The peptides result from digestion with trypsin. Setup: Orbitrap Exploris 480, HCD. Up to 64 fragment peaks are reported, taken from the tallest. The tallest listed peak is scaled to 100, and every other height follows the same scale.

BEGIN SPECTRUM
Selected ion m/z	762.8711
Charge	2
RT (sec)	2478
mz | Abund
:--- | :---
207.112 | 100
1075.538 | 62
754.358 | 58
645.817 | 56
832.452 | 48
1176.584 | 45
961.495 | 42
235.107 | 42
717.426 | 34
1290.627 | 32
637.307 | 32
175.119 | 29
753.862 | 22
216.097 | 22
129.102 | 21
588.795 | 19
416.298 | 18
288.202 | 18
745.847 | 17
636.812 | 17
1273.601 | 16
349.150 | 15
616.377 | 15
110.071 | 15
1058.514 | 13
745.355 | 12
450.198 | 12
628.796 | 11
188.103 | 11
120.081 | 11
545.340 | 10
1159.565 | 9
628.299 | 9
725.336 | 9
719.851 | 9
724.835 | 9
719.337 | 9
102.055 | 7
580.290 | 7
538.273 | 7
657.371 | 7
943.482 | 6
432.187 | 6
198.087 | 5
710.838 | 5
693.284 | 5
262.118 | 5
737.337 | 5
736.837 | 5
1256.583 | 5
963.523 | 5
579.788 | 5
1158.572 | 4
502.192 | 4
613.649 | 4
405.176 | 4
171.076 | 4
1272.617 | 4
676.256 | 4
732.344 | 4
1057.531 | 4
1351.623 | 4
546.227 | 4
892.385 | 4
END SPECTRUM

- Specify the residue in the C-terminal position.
  R, arginine.

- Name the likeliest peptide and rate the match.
  SFNTNEDTAEKLR
Estimated confidence: near certain, 99%

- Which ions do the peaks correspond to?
  Imm-E at 102.055 | Imm-F at 120.081 | y(1) at 175.119 | internal NT-CO at 188.103 | internal NT-H2O at 198.087 | a(2) at 207.112 | internal NT at 216.097 | b(2) at 235.107 | internal FN at 262.118 | y(2) at 288.202 | b(3) at 349.150 | y(3) at 416.298 | b(4)-H2O at 432.187 | b(4) at 450.198 | y(9)++ at 538.273 | y(4) at 545.340 | b(5)-H2O at 546.227 | y(10)-H2O++ at 579.788 | y(10)++ at 588.795 | y(5) at 616.377 | y(11)-H2O++ at 636.812 | y(11)-NH3++ at 637.307 | y(11)++ at 645.817 | b(6)-NH3 at 676.256 | b(6) at 693.284 | y(12)-NH3++ at 710.838 | y(6) at 717.426 | p-H2O++ at 753.862 | p-NH3++ at 754.358 | y(7) at 832.452 | y(8)-H2O at 943.482 | y(8) at 961.495 | y(9)-H2O at 1057.531 | y(9)-NH3 at 1058.514 | y(9) at 1075.538 | y(10)-H2O at 1158.572 | y(10)-NH3 at 1159.565 | y(10) at 1176.584 | y(11)-H2O at 1272.617 | y(11)-NH3 at 1273.601 | y(11) at 1290.627